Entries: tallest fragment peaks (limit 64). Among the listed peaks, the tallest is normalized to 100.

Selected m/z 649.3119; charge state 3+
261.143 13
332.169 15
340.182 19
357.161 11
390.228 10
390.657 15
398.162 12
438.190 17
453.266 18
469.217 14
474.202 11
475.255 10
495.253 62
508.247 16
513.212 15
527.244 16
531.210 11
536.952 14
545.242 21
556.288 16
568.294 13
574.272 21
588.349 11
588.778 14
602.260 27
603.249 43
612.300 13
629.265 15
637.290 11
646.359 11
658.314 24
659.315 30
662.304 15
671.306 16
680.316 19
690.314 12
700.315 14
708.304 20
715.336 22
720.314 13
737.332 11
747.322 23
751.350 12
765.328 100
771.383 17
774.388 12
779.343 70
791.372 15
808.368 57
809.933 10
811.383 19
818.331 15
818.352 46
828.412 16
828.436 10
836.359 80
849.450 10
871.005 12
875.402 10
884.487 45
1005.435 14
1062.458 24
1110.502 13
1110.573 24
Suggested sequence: [Carbamidomethyl]-HPYFYAPELLYYANK
Probability correct: 25%
Other candidates: H[Carbamidomethyl]PYFYAPELLYYANK 15%
The peaks do not settle the modification site.
Fragment annotation (best match): b5 (765.328) | b6 (836.359) | y4 (495.253) | a6 (808.368) | b6-H2O (818.352) | y7 (884.487) | b4 (602.260) | y5 (658.314) | y9 (1110.573) | b8 (1062.458) | b5-H2O (747.322) | a4 (574.272) | int. PEL (340.182) | int. PELL (453.266) | a5 (737.332)

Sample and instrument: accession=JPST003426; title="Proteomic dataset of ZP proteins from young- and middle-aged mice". Sample species: Mus musculus. The sample: material: zona pellucida from MII oocytes. Digestion enzyme: trypsin.